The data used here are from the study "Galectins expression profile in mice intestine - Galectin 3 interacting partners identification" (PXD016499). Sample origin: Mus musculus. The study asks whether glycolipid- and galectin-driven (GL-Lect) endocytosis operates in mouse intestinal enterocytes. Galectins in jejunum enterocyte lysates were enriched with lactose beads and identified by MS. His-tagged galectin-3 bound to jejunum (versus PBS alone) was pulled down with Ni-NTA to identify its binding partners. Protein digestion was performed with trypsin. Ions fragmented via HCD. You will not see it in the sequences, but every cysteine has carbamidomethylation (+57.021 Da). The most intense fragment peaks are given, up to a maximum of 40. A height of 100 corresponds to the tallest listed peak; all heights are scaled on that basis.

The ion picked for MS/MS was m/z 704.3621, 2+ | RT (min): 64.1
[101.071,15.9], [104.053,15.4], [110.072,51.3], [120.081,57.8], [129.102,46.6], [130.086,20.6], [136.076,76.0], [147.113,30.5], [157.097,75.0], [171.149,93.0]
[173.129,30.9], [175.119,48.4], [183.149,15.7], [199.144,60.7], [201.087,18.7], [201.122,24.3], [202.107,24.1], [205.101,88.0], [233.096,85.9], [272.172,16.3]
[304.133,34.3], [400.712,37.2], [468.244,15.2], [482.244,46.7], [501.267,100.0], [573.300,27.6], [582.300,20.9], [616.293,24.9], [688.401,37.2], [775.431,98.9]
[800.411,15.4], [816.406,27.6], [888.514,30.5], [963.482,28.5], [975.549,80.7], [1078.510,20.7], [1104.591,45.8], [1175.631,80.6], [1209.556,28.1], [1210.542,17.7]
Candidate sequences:
1. TMAESLSSAELLR [99%]
Mods: none
Molecular formula: C58H102N16O22S
Mass error: +1.5 ppm
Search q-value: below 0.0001
Observed mass: 1406.710 Da
Interpreted peaks: 104.053 = immonium M, 175.119 = y1, 205.101 = a2, 233.096 = b2, 304.133 = b3, 688.401 = y6, 775.431 = y7, 888.514 = y8, 975.549 = y9, 1104.591 = y10, 1175.631 = y11
Looks chimeric with: VVMDFTVDPEQK (2+), giving 147.113 = y1, 199.144 = b2, 501.267 = y4, 616.293 = y5, 816.406 = y7, 963.482 = y8, 1078.510 = y9